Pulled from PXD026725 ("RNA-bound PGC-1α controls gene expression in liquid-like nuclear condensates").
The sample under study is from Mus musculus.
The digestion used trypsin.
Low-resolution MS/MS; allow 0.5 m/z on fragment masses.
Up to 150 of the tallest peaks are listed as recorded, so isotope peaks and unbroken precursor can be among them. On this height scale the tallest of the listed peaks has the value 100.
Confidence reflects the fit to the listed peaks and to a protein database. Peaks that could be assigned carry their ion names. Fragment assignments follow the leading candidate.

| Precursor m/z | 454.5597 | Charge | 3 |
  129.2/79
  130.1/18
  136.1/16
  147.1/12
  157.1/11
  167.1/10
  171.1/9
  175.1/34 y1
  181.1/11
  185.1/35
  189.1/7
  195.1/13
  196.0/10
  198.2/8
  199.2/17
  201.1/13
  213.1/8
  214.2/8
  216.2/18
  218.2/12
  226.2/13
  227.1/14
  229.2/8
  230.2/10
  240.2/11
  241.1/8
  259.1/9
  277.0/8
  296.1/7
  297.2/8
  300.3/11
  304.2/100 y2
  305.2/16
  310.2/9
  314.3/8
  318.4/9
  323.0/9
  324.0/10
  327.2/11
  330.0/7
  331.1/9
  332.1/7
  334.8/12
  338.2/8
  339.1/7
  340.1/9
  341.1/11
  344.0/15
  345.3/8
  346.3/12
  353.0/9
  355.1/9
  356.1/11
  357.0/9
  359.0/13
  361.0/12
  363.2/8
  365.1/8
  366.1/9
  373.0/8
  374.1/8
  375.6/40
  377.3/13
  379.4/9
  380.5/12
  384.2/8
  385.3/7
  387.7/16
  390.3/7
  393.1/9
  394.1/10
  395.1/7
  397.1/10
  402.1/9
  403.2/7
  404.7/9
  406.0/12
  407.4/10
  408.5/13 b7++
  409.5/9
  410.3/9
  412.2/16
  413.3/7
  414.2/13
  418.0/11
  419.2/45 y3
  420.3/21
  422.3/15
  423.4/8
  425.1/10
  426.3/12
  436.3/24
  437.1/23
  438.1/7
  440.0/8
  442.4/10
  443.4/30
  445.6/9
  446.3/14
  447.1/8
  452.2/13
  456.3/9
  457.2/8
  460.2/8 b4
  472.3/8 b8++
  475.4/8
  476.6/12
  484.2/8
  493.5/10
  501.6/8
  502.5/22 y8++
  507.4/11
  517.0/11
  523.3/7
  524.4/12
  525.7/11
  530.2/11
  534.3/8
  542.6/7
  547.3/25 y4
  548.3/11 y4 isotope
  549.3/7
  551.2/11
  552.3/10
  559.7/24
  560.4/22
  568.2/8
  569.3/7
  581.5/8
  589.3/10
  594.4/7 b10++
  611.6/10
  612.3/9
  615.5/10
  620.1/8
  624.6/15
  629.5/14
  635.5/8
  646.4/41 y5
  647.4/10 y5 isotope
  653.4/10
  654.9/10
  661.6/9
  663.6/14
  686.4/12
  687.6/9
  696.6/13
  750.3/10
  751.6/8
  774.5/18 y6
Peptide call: NEDTQKVKDER
Probability: 0.99
Alternative assignments: nothing close
Chemical formula: C54H92N18O23
Calculated monoisotopic mass: 1360.6583 Da
Mass error: -0.7 ppm
Cleavages seen: 8 of 10
Observed mass: 1360.657 Da